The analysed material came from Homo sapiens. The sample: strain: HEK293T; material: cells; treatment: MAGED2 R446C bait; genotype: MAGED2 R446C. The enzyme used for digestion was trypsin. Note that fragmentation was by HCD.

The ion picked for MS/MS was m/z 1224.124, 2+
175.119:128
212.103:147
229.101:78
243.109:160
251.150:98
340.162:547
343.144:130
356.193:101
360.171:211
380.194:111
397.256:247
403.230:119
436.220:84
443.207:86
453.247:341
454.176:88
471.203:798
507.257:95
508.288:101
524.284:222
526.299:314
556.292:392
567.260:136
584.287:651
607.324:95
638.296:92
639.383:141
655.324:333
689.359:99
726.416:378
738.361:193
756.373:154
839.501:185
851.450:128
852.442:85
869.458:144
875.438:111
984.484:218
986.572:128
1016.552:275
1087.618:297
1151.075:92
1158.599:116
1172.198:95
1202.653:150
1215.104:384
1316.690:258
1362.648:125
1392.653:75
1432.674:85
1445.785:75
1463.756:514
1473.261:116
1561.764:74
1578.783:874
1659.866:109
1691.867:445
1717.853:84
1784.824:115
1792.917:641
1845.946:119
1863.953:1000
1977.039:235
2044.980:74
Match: MPNQIATLDFNDTFLSIEHLK - high, 99%
Mods: none; Intensity explained: 82%; Source protein: RNA helicase aquarius (AQR, O60306); Protein positions: 705-725; Organism: Homo sapiens; Measured neutral mass: 2446.233 Da
What each peak is: 212.103 = int(PN) | 229.101 = b2 | 243.109 = int(NQ) | 251.150 = int(HL) | 340.162 = int(PNQ) | 343.144 = b3 | 356.193 = int(NQI) | 380.194 = int(IEH) | 397.256 = y3 | 443.207 = a4 | 453.247 = int(PNQI) | 454.176 = b4-NH3 | 471.203 = b4 | 508.288 = y4-H2O | 524.284 = int(PNQIA) | 526.299 = y4 | 556.292 = a5 | 567.260 = b5-NH3 | 584.287 = b5 | 638.296 = b6-NH3 | 639.383 = y5 | 655.324 = b6 | 726.416 = y6 | 738.361 = b7-H2O | 756.373 = b7 | 839.501 = y7 | 851.450 = b8-H2O | 869.458 = b8 | 984.484 = b9 | 986.572 = y8 | 1087.618 = y9 | 1151.075 = b20++ | 1158.599 = y20++ | 1202.653 = y10 | 1316.690 = y11 | 1463.756 = y12 | 1561.764 = y13-NH3 | 1578.783 = y13 | 1691.867 = y14 | 1792.917 = y15 | 1845.946 = y16-H2O | 1863.953 = y16 | 1977.039 = y17